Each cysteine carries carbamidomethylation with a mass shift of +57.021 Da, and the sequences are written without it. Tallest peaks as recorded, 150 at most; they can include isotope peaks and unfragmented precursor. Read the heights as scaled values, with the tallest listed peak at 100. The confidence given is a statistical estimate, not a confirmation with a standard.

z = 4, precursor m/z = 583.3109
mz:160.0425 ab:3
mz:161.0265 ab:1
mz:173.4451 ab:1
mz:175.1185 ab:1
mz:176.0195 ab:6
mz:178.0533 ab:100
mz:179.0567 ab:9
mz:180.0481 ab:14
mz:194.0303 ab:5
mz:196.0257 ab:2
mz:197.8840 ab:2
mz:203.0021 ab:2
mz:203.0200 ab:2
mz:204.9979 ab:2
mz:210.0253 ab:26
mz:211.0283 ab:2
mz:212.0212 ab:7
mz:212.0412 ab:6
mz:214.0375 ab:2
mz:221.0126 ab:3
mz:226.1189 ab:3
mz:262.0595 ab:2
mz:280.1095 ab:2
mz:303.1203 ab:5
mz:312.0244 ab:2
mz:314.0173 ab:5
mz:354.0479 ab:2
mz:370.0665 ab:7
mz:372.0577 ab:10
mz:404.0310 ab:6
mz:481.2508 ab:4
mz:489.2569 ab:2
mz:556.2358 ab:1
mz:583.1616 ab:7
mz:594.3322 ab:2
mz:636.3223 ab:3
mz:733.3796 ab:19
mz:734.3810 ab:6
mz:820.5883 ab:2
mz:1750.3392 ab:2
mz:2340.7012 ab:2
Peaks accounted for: y1 +R (175.1185), y3 +WQ (489.2569), y4 +F (636.3223), y5 +P (733.3796), b4 (481.2508), b5 +L (594.3322), y5 13C (734.3810)
Best match: KQSHLLNCFIDKLPFWQR, probability 0.90
Modified residues: only the fixed ones
Theoretical neutral mass: 2329.2154 Da
Error: -0.4 ppm
Backbone bonds with an ion: 6 of 17
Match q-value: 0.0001
Source protein: Small ribosomal subunit protein mS29 (LtaPh_1200400, A0A640KGW8)
Position in protein: 115-132
Neutral mass: 2329.214 Da
Residues the ladder does not order: K1-H4, L6-L13, W16-Q17

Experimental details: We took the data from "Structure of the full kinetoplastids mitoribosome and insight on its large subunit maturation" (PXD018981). Species listed for the study: Leishmania tarentolae and Trypanosoma cruzi cruzi. The protease here was trypsin. Fragmentation: HCD; instrument: Q Exactive.